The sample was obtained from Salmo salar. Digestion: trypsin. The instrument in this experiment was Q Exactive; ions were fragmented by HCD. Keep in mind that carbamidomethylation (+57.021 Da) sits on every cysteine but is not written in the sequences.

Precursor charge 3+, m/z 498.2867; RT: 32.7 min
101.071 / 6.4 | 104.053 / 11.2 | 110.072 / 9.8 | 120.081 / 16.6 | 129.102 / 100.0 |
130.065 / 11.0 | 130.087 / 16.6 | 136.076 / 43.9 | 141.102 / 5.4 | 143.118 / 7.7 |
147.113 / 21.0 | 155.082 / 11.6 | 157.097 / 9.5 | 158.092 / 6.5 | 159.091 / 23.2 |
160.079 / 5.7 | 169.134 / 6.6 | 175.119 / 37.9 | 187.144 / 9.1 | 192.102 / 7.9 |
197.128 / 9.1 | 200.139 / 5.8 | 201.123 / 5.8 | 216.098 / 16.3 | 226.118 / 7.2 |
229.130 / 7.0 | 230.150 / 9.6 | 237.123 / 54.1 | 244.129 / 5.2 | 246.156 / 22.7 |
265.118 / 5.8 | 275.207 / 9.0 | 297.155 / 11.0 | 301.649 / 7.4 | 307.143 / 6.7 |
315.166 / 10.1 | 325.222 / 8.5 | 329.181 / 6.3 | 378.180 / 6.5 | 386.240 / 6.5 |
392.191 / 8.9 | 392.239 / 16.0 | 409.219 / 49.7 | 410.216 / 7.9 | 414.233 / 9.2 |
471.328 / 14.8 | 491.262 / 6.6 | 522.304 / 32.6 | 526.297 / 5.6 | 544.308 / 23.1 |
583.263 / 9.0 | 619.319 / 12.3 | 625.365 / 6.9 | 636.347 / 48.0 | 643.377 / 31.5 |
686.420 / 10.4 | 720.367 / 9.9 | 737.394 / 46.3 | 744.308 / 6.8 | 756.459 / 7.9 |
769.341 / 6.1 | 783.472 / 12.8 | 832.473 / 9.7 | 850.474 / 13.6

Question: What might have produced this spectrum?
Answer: TKGVSAVLTNLYAR
Assignment confidence: 98%

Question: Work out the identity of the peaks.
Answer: 129.102 is internal GV-CO; 409.219 is y(3)+; 636.347 is y(5)+; 737.394 is y(6)+; 136.076 is Imm-Y; 175.119 is y(1)+; 522.304 is y(4)+; 643.377 is b(7)+; 544.308 is b(6)+; 246.156 is y(2)+; 216.098 is internal TN; 850.474 is y(7)+; 619.319 is y(5)-NH3+; 315.166 is internal GVSA; 720.367 is y(6)-NH3+; 832.473 is y(7)-H2O+; 230.150 is b(2)+; 157.097 is internal GV; 392.191 is y(3)-NH3+; 756.459 is b(8)+; 226.118 is internal GVS-H2O; 229.130 is y(2)-NH3+; 625.365 is b(7)-H2O+; 158.092 is y(1)-NH3+; 386.240 is b(4)+; 329.181 is internal LTN; 526.297 is b(6)-H2O+; 244.129 is internal GVS

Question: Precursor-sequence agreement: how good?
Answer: The theoretical value, m/z 498.2876, yields a relative error of -1.8 ppm.

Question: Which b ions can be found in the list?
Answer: b2, b4, b6, b7 and b8.

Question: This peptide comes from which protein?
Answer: Lipocalin (LIPO, B5XB90), residues 130 to 143.

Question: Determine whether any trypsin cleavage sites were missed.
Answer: 1 in total, after K2.